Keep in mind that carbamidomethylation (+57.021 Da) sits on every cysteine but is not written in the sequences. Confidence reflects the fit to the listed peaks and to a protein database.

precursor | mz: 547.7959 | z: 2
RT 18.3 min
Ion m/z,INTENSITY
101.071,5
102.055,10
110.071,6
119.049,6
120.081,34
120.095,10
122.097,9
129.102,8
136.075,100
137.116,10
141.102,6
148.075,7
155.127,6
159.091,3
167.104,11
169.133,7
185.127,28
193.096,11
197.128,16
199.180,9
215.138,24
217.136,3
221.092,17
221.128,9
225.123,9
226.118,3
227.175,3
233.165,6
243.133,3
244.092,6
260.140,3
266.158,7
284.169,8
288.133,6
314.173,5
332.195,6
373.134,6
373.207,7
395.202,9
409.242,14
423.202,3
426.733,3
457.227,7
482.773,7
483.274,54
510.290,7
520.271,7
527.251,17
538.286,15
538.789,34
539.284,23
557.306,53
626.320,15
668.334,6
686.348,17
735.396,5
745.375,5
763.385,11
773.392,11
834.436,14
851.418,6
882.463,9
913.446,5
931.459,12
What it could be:
1. ELR[+10.0083]EPQFR[+10.0083] (prob. 99%)
Modifications: a heavy SILAC label on R3 and a heavy SILAC label on R8 | Formula: C35[13C]12H75N7[15N]8O14 | Precursor mass error: -1.0 ppm | Intensity explained: 44% | Backbone bonds with an ion: 6 of 7 | Protein match: DNA repair protein RAD50 (RAD50, Q92878) | Precursor neutral mass: 1093.577 Da | Order not shown by the fragments: P5-Q6
Peak labels:
* 101.071 = imm. Q
* 102.055 = a1
* 120.081 = imm. F
* 185.127 = y1
* 215.138 = a2
* 225.123 = b2-18
* 226.118 = int(PQ)
* 243.133 = b2
* 332.195 = y2
* 409.242 = b3
* 426.733 = y6^2
* 483.274 = y7^2
* 510.290 = a4
* 520.271 = b4-18
* 538.286 = b4
* 538.789 = precursor-18^2
* 539.284 = precursor-17^2
* 557.306 = y4
* 668.334 = y5-18
* 686.348 = y5

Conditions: Sample organism: Homo sapiens. Sample details: strain: HEK293T; material: nuclear extract pull-down; extract: mononucleosome pull-down, in-gel digest; bait: H2AK119ub1 mononucleosome and unmodified H2A mononucleosome mixed. enzyme=trypsin. The fragmentation method was HCD, and the measurements were made on Q Exactive.